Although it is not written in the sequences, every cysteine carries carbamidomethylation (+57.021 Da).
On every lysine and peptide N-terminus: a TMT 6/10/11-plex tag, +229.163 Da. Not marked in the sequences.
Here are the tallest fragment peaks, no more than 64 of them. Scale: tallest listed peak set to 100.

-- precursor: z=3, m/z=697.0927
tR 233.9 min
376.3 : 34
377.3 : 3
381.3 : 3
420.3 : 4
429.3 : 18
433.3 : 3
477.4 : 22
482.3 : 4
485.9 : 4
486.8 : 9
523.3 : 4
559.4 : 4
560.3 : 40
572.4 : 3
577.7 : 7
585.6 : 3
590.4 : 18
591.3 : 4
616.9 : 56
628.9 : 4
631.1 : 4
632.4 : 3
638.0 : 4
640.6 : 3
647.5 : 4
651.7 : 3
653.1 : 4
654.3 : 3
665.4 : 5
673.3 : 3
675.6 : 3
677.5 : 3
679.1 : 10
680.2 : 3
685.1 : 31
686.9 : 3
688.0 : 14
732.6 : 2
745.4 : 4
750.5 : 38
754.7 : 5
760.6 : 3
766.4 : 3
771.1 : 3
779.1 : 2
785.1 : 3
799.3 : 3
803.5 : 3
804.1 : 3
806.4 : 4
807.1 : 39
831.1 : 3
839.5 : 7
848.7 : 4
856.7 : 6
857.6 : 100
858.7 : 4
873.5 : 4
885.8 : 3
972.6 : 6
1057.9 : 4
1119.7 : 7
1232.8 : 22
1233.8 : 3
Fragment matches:
y(1) +K: 376.3
y(2) +T: 477.4
y(3) +L: 590.4
y(5) +GL: 760.6
y(6) +P: 857.6
y(6)²⁺: 429.3
y(8)²⁺ +FL: 559.4
y(11)²⁺ +GVV: 686.9
b(7): 873.5
b(8) +V: 972.6
b(8)²⁺: 486.8
b(9) +F: 1119.7
b(9)²⁺: 560.3
b(10) +L: 1232.8
b(10)²⁺: 616.9
b(11)²⁺ +P: 665.4
b(13)²⁺ +GL: 750.5
b(14)²⁺ +L: 807.1
b(12)-H2O²⁺: 685.1
y(1) isotope: 377.3
y(3) isotope: 591.3
y(6) isotope: 858.7
b(10) isotope: 1233.8
Possible sequences:
1. AISESGVVFLPGLLTK - high
PTMs: only the fixed ones
Intensity explained: 74%
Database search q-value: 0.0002
Protein's organism: Rattus norvegicus
Observed mass: 2088.256 Da
Residues whose order the peaks leave open: A1-S5, G6-V7, G12-L13

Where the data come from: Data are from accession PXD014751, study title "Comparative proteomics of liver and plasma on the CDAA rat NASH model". Sample origin: Rattus norvegicus. Protease: trypsin. Mass spectrometer: Orbitrap Fusion Lumos. Fragmentation method: CID. Fragment masses are of low resolution, good to about 0.5 m/z.